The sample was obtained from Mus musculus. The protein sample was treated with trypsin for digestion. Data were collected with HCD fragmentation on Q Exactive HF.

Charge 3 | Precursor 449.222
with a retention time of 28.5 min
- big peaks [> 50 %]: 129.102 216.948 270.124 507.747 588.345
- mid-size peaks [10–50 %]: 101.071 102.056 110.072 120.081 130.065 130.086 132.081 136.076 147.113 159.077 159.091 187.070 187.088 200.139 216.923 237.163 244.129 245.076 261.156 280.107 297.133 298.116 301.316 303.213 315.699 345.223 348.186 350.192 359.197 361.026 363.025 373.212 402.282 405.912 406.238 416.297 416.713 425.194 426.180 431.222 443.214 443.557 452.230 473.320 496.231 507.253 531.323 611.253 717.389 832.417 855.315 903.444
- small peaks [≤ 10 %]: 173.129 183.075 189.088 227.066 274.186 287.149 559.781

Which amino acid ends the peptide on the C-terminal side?
K, that is, lysine.

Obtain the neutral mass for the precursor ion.
By the relation M = (m/z − 1.00728) × 3, M is 1344.644 Da.

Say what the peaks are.
a(1)+ (101.07), immonium E (102.06), y(1)-H2O+ (129.10), y(1)-NH3+ (130.09), y(1)+ (147.11), int AD-CO (159.08), immonium W (159.09), int AD (187.07), int DE-H2O (227.07), y(4)++ (237.16), int DE (245.08), a(2)+ (287.15), b(2)-H2O+ (297.13), b(2)-NH3+ (298.12), y(2)+ (303.21), y(6)-H2O++ (350.19), y(6)++ (359.20), y(3)+ (402.28), y(7)++ (416.71), b(3)-H2O+ (425.19), b(3)-NH3+ (426.18), precursor-H2O+++ (443.21), y(8)++ (452.23), y(4)+ (473.32), b(4)-H2O+ (496.23), y(9)-H2O++ (507.25), y(9)-NH3++ (507.75), y(5)+ (588.35), b(5)-H2O+ (611.25), y(6)+ (717.39), y(7)+ (832.42), y(8)+ (903.44)

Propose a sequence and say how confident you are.
QWQADEDAVRK
Match probability: 99%

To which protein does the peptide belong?
Numb-like protein (Numbl, O08919), residues 65 to 75.

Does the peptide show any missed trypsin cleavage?
After R10; 1 in total.

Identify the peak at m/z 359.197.
The peak at m/z 359.197 is the ion y(6)++, which here means the last 6 residues (EDAVRK), charge 2+.